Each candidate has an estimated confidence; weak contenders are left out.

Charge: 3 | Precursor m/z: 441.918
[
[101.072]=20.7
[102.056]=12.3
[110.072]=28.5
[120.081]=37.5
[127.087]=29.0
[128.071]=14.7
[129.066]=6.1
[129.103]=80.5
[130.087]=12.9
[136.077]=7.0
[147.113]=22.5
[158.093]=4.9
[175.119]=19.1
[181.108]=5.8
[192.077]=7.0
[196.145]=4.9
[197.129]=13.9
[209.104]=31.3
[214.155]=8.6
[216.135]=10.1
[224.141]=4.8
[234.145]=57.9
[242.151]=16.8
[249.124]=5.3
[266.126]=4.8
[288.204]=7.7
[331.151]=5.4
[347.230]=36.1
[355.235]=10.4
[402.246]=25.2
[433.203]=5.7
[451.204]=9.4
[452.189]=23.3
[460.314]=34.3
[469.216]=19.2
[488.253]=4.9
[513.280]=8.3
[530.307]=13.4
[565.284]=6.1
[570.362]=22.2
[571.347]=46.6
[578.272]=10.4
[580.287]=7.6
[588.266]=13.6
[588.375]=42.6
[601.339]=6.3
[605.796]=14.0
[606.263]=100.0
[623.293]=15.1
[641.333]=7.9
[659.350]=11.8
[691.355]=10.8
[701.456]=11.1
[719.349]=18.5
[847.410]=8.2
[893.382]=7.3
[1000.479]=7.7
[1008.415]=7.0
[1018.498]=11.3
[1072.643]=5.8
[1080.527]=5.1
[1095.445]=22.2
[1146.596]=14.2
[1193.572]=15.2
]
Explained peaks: -
Match: no peptide assigned
Observed mass: 1322.732 Da

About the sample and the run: The sample was taken from Enterobacter cloacae. Proteolysis was carried out with trypsin. MS/MS acquired on Q Exactive Plus. Fragment m/z values are singly charged equivalents where a charge could be assigned, and as recorded otherwise.